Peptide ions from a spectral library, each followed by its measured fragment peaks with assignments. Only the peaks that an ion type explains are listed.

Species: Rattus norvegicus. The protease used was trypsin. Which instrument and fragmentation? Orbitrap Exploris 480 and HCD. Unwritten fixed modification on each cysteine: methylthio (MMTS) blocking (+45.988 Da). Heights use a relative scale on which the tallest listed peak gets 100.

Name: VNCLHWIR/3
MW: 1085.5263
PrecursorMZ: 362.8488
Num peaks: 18
110.071 78 Imm-H
175.119 48 y1
186.123 6 a2
197.093 8 b2-NH3
223.155 6 internal-LH-CO
236.053 30 internal-NC-CO
251.151 7 internal-LH
264.046 31 internal-NC
288.202 27 y2
306.174 78 y4++
324.147 8 internal-HW
377.130 4 internal-NCL
437.216 28 y6++
474.282 97 y3
485.722 31 y7-NH3++
494.237 32 y7++
611.341 100 y4
724.429 31 y5
Certainty: almost certain

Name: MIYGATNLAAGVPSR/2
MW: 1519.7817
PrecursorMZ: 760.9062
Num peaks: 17
136.076 46 Imm-Y
175.119 25 y1
217.137 100 a2
221.092 10 internal-YG
245.132 49 b2
292.128 12 internal-YGA
359.204 77 y3
515.295 37 y5
586.332 40 y6
657.367 71 y7
751.890 25 precursor-H2O++
770.451 24 y8
884.496 32 y9
985.547 53 y10
1056.583 19 y11
1113.601 68 y12
1276.666 79 y13
Certainty: highly likely